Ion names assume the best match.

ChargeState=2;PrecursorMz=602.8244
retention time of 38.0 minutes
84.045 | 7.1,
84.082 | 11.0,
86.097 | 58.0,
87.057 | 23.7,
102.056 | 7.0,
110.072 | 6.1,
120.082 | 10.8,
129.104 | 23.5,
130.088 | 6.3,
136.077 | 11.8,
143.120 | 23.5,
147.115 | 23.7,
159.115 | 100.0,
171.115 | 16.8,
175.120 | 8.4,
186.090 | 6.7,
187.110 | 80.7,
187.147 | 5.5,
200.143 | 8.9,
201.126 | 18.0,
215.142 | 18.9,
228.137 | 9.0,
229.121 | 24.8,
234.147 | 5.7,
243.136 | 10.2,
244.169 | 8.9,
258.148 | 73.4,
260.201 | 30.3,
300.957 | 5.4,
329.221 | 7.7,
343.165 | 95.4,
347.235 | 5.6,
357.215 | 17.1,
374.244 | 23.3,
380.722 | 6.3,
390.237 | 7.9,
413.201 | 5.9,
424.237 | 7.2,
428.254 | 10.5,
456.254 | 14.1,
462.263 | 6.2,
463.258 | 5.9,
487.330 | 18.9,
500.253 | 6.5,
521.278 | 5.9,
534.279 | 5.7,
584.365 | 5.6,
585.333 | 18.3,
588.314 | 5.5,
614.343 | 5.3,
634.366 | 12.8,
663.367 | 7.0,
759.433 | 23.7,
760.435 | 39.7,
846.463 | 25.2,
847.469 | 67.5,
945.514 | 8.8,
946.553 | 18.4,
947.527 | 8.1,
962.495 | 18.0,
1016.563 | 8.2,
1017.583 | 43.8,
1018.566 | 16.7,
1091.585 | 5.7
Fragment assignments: 84.045 -> E-H2O immonium, 84.082 -> K-NH3 immonium, 86.097 -> L/I immonium, 87.057 -> N immonium, 102.056 -> E immonium, 129.104 -> y1-H2O+, 130.088 -> y1-NH3+, 147.115 -> y1+, 215.142 -> a2+, 243.136 -> b2+, 390.237 -> y4+, 424.237 -> y8++, 521.278 -> y5+, 634.366 -> y6+, 847.469 -> y8+, 962.495 -> y9+
Call: LEDNVLMSGVK
ID confidence: 99%
Calculated monoisotopic mass: 1203.6169 Da
Error: +14.4 ppm
Explained intensity: 25%
Cleavages seen: 6 of 10
Source protein: Protein FAM3C (FAM3C, Q92520)
Protein positions: 87-97
Observed mass: 1203.634 Da
Specificity: one end was not made by the enzyme
Order not shown by the fragments: L1-E2, N4-V5, S8-V10

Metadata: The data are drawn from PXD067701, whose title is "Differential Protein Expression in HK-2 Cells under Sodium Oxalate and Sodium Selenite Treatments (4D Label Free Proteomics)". Source organism: Homo sapiens. Sample details: strain: HK-2; material: cells. Digestion: trypsin. The fragmentation method was HCD, and the measurements were made on Q Exactive.